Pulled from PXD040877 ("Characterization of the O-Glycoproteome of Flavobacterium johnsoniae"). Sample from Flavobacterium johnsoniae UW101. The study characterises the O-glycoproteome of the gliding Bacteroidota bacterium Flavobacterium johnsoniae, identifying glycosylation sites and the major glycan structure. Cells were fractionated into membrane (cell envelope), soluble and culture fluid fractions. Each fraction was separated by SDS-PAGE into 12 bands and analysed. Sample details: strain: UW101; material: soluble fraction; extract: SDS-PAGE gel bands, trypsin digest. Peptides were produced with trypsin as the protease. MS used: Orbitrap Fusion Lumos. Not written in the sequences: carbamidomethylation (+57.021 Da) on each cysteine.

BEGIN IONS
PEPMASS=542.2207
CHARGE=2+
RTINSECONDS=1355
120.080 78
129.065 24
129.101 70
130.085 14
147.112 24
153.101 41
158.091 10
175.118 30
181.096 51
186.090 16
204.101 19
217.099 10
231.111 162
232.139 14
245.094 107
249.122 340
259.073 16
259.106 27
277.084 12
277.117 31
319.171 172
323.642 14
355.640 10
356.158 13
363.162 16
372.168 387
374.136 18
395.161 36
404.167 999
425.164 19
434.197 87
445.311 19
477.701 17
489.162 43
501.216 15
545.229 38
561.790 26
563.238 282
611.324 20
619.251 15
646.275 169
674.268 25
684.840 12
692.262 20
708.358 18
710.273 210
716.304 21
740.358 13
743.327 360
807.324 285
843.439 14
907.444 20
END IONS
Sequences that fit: {"EFPM[Oxidation]EDSGR": "99%"}
Mods: oxidation on M4
Molecular formula: C44H66N12O18S
Theoretical neutral mass: 1082.4339 Da
Precursor error: -6.5 ppm
Observed mass: 1082.427 Da
Matched peaks: {"imm(F)": 120.080, "y1-NH3": 158.091, "y1": 175.118, "internal PM[Oxidation]-CO": 217.099, "y2": 232.139, "internal PM[Oxidation]": 245.094, "a2": 249.122, "internal M[Oxidation]E-H2O": 259.073, "b2-H2O": 259.106, "internal M[Oxidation]E": 277.084, "b2": 277.117, "y3": 319.171, "y6-CH4SO++": 323.642, "y6++": 355.640, "b3-H2O": 356.158, "y7-CH4SO++": 372.168, "internal PM[Oxidation]E": 374.136, "y7-H2O++": 395.161, "y7++": 404.167, "y4": 434.197, "y8++": 477.701, "internal PM[Oxidation]ED": 489.162, "y5-H2O": 545.229, "y5": 563.238, "y6-CH4SO": 646.275, "y6-H2O": 692.262, "y6": 710.273, "y7-CH4SO": 743.327, "y7": 807.324}